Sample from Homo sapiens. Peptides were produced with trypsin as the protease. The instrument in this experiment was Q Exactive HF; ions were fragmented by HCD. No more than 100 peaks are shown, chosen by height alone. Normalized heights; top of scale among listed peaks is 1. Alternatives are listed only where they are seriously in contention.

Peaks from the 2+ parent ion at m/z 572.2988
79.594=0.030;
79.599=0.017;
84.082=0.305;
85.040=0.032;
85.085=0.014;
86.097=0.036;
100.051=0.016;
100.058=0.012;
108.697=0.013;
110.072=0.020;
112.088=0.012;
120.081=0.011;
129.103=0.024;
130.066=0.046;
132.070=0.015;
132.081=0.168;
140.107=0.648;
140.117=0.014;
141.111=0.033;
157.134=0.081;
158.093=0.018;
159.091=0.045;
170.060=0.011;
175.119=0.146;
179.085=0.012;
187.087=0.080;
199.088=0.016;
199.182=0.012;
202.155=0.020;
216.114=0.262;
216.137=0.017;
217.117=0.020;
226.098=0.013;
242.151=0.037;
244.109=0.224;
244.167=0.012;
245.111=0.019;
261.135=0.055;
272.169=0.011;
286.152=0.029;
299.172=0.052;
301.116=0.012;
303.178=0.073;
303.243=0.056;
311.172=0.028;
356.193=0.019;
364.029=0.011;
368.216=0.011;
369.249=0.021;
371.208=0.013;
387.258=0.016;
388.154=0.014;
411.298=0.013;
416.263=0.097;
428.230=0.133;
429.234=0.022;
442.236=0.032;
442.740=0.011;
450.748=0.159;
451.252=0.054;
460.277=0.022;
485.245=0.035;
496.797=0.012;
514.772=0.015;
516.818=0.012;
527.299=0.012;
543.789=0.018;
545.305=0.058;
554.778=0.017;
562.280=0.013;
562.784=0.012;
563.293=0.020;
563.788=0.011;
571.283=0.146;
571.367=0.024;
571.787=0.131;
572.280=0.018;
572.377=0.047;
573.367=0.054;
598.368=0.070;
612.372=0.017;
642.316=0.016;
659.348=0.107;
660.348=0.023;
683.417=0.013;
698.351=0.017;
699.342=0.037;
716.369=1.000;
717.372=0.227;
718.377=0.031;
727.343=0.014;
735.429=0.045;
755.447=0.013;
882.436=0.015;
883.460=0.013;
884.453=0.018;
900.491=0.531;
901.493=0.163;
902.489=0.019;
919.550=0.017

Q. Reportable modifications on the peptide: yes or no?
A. Yes, it bears propionylation on K3.

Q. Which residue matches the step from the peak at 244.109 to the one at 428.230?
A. Here the gap is 184.121, a match for lysine (K) with propionylation with its residue mass of 184.121.

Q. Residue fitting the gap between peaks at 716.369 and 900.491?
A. Peak-to-peak difference 184.122; matches lysine (K) with propionylation, residue mass 184.121.

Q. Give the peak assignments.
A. y6 = 716.369, y7 = 900.491, a2 = 216.114, y6 isotope = 717.372, b2 = 244.109, y7 isotope = 901.493, y7 2+ = 450.748, y1 = 175.119, b3 = 428.230, y5 = 659.348, y3 = 416.263, y2 = 303.178, y4 = 545.305, y7 2+ isotope = 451.252, immonium W = 159.091, y6-NH3 = 699.342, int(K(prop)G) = 242.151, immonium L/I = 86.097, y7-NH3 2+ = 442.236, y6 2nd isotope = 718.377, y2-NH3 = 286.152, y5 isotope = 660.348, b3 isotope = 429.234, parent-H2O 2+ = 563.293, a2 isotope = 217.117, y7 2nd isotope = 902.489, b2 isotope = 245.111, int(K(prop)GN) = 356.193, y8 2+ = 543.789, y1-NH3 = 158.093, y5-NH3 = 642.316, int(WK(prop)) = 371.208, b2-H2O = 226.098, y7-NH3 = 883.460, int(GNE) = 301.116, immonium R-NH3 = 112.088, y4-H2O = 527.299, y7-NH3 2+ isotope = 442.740

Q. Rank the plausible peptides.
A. GWK(prop)GNELQR
Chance of being right: 0.90

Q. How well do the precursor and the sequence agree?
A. We calculate m/z 572.2989, so the error is -0.2 ppm.